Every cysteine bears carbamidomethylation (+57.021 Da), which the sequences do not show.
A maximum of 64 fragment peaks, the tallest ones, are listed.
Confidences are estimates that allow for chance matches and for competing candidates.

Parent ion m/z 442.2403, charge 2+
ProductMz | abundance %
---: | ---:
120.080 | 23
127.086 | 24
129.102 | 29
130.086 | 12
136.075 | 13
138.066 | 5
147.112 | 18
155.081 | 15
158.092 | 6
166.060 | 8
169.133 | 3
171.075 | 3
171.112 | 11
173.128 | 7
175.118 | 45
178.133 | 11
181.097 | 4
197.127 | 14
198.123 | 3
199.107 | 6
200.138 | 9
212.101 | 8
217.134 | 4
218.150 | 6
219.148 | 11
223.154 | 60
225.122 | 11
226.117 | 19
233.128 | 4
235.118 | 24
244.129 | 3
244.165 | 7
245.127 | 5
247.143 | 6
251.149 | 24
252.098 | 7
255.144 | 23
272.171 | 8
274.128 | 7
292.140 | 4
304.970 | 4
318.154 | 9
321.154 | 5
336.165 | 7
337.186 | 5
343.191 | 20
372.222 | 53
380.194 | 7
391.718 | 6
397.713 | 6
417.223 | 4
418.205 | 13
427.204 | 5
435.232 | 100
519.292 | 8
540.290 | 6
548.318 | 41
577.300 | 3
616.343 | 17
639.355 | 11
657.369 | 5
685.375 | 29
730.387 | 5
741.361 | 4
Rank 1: TPHIPYR, almost certain, 98%
Chemical formula: C41H62N12O10; Explained intensity: 36%; Bonds covered: 5 of 6; From protein: Kinesin-like protein KIF11 (Kif11, Q6P9P6); Neutral mass: 882.466 Da; Order not shown by the fragments: P5-Y6
Marked peaks: 136.075 is Y immonium; 158.092 is y1-NH3; 171.112 is a2; 175.118 is y1; 181.097 is b2-H2O; 199.107 is b2; 318.154 is b3-H2O; 321.154 is y2-NH3; 336.165 is b3; 343.191 is y5 2+; 391.718 is y6 2+; 417.223 is y3-H2O; 418.205 is y3-NH3; 435.232 is y3; 548.318 is y4; 685.375 is y5

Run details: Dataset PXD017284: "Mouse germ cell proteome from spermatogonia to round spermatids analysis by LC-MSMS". Sample from Mus musculus. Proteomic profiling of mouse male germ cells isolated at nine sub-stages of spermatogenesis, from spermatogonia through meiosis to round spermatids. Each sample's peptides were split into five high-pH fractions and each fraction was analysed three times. Sample details: material: male germ cells; fraction: fraction 3. Digest: trypsin. The measurements used Q Exactive HF as the mass spectrometer and HCD for fragmentation.